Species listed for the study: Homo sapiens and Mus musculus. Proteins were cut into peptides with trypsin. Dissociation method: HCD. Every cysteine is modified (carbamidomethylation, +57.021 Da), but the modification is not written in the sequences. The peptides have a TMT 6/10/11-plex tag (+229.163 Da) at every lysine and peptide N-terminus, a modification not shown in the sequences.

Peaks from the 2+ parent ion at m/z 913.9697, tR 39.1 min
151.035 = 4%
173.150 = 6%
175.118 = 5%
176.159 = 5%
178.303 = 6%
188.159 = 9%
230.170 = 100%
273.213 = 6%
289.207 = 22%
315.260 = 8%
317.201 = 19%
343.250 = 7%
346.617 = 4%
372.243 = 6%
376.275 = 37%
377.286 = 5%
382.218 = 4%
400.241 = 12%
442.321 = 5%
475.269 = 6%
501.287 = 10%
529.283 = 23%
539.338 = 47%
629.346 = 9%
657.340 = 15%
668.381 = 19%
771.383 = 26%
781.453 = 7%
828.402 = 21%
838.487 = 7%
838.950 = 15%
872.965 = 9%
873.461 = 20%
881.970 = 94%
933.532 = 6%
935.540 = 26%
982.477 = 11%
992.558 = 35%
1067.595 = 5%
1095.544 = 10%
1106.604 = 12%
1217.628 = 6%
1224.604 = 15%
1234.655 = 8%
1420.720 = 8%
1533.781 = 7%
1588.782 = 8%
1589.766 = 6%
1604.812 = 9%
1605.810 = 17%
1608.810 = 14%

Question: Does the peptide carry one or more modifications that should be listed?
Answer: Yes, the peptide is modified: oxidation on M2.

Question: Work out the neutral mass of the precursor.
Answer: That works out to 1825.925 Da: (m/z − 1.00728) × 2.

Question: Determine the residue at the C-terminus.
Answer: K, that is, lysine.

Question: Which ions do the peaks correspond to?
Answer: 230.17 = whole tag, 289.21 = a1, 317.20 = b1, 376.28 = y1, 400.24 = b2-CH4SO, 529.28 = b3-CH4SO, 539.34 = y2, 657.34 = b4-CH4SO, 668.38 = y3, 771.38 = b5-CH4SO, 828.40 = b6-CH4SO, 838.49 = y5, 881.97 = p-CH4SO++, 935.54 = y6, 982.48 = b8-CH4SO, 992.56 = y7, 1106.60 = y8, 1217.63 = y9-NH3, 1224.60 = b10-CH4SO, 1234.66 = y9

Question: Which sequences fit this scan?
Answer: SM(ox)EQNGPGLEYK
Match confidence: secure

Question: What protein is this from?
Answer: Neural cell adhesion molecule L1-like protein (Chl1, P70232, Mus musculus), residues 737 to 748.